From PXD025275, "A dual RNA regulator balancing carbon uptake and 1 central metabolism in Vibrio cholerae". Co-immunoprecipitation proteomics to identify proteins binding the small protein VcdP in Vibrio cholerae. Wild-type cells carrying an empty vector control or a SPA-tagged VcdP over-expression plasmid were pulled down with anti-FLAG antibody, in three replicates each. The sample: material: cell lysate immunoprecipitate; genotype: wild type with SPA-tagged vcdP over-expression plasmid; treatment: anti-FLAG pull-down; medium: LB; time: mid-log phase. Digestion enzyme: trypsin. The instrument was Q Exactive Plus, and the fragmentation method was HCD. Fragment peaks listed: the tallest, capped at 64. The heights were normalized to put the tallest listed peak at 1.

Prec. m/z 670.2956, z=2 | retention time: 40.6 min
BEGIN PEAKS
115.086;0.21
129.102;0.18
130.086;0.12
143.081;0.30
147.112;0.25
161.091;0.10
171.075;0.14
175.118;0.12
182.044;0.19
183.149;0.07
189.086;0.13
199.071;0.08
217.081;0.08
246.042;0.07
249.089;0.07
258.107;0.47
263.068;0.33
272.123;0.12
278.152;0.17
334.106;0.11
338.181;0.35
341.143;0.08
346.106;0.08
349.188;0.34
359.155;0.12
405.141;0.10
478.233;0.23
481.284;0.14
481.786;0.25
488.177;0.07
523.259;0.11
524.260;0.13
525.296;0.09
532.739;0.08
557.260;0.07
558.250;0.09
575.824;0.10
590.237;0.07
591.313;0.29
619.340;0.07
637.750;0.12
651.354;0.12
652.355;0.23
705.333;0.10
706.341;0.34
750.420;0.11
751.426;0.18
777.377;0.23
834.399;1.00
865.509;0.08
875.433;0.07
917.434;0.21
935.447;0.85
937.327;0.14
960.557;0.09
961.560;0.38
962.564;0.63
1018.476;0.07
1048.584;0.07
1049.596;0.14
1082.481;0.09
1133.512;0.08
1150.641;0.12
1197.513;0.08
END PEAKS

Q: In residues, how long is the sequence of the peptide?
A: 13 amino acid residues.

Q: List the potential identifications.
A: AADM(ox)TGADIEAMK - 0.99

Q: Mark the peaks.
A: 147.112 -> y1+ | 278.152 -> y2+ | 349.188 -> y3+ | 478.233 -> y4+ | 591.313 -> y5+ | 706.341 -> y6+ | 777.377 -> y7+ | 834.399 -> y8+ | 935.447 -> y9+ | 1082.481 -> y10+ | 1197.513 -> y11+ | 143.081 -> b2+ | 258.107 -> b3+ | 405.141 -> b4+ | 129.102 -> y1-H2O+ | 130.086 -> y1-NH3+ | 917.434 -> y9-H2O+ | 1018.476 -> y10-CH4SO+ | 532.739 -> y10-H2O++ | 1133.512 -> y11-CH4SO+ | 341.143 -> b4-CH4SO+ | 488.177 -> b5-H2O+ | 115.086 -> a2+ | 249.089 -> int. M(ox)T | 263.068 -> int. DM(ox) | 334.106 -> int. ADM(ox)

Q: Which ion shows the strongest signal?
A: m/z 834.399 is due to y8+, that is, the last 8 residues (GADIEAMK), charge 1+.

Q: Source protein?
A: Large ribosomal subunit protein uL11 (rplK, Q9KV34), residues 114 to 126.

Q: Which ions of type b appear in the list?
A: b2, b3 and b4.

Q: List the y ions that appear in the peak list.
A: y1, y2, y3, y4, y5, y6, y7, y8, y9, y10 and y11.